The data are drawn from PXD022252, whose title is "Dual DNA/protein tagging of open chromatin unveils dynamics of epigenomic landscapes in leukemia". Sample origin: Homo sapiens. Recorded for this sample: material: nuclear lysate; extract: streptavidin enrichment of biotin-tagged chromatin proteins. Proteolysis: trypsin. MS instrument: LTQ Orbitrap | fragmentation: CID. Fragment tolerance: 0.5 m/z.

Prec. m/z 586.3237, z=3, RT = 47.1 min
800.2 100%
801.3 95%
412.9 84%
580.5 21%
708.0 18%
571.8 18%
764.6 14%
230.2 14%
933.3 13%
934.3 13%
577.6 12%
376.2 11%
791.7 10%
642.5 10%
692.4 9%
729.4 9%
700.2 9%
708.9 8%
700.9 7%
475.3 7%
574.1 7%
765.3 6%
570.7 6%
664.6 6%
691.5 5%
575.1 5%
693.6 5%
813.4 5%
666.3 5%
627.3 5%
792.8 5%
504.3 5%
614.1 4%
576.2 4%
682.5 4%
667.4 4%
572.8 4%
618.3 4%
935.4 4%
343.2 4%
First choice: none found
Observed mass: 1755.949 Da